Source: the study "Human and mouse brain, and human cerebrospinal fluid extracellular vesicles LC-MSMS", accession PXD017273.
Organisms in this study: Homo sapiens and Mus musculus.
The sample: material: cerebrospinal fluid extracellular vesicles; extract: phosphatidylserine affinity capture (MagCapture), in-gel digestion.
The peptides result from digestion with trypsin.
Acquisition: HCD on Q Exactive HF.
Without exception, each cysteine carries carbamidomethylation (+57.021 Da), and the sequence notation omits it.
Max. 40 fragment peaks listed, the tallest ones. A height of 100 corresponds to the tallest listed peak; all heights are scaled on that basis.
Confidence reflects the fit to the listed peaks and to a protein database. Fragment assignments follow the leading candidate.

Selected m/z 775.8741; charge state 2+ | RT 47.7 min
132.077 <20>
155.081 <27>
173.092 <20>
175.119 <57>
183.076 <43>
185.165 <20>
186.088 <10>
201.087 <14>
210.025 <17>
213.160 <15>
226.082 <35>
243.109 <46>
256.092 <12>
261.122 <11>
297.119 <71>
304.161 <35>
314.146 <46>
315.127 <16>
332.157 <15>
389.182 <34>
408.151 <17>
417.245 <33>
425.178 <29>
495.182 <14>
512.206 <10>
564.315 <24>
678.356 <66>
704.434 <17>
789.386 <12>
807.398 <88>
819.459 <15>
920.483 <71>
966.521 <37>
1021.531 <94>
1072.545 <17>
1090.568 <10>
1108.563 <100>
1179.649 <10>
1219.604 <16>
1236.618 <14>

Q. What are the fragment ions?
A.
175.119	y1+
304.161	y2+
417.245	y3+
564.315	y4+
678.356	y5+
807.398	y6+
920.483	y7+
1021.531	y8+
1108.563	y9+
1236.618	y10+
201.087	b2+
315.127	b3+
789.386	y6-H2O+
1219.604	y10-NH3+
183.076	b2-H2O+
297.119	b3-H2O+
425.178	b4-H2O+
512.206	b5-H2O+
173.092	a2+
186.088	internal-AN
243.109	internal-NQ
314.146	internal-ANQ

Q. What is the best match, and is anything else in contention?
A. EANQSTLENFLER, 99%

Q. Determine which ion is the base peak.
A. m/z 1108.563, ion y9+, the last 9 residues (STLENFLER), charge 1+.